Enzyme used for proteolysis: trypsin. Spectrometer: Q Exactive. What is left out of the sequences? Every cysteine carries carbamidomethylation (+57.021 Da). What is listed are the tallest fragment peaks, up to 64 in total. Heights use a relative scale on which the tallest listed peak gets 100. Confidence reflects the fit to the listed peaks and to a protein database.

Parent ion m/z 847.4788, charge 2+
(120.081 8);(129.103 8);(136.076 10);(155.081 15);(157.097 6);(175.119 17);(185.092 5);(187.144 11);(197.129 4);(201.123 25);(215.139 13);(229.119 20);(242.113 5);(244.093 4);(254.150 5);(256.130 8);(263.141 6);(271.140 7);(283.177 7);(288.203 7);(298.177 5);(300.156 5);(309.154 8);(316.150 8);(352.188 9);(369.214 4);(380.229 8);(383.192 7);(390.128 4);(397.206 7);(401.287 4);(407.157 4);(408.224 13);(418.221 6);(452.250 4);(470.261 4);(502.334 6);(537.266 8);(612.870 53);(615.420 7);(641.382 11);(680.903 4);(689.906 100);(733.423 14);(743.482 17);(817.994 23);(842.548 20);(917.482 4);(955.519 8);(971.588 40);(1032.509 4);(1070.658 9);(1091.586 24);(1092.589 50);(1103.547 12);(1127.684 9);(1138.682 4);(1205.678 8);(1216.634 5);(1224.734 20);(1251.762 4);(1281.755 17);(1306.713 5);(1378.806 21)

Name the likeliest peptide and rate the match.
DLSPGPGVEVQLTLLR
Match confidence: 99%
Runners-up: nothing close

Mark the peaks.
129.103 [int(GV-CO)] | 155.081 [int(PG)] | 157.097 [int(GV)] | 175.119 [y(1)] | 185.092 [int(SP)] | 187.144 [int(LT-CO)] | 197.129 [int(LT-H2O)] | 201.123 [a(2)] | 215.139 [int(LT)] | 229.119 [b(2)] | 242.113 [int(SPG)] | 254.150 [int(PGV)] | 288.203 [y(2)] | 298.177 [int(LSP)] | 309.154 [int(PGPG)] | 316.150 [b(3)] | 383.192 [int(PGVE)] | 401.287 [y(3)] | 408.224 [int(PGPGV)] | 470.261 [int(EVQL)] | 502.334 [y(4)] | 537.266 [int(PGPGVE)] | 612.870 [y(11)^2] | 615.420 [y(5)] | 641.382 [y(12)^2] | 680.903 [y(13)-H2O^2] | 689.906 [y(13)^2] | 733.423 [y(14)^2] | 743.482 [y(6)] | 842.548 [y(7)] | 971.588 [y(8)] | 1070.658 [y(9)] | 1127.684 [y(10)] | 1224.734 [y(11)] | 1281.755 [y(12)] | 1378.806 [y(13)]

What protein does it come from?
Uncharacterized protein (MXAN_1149, Q1DD64), residues 295 to 310.

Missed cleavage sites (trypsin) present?
Count: 0.

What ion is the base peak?
The ion observed at m/z 689.906 is y(13)^2. It represents the last 13 residues (PGPGVEVQLTLLR), charge 2+.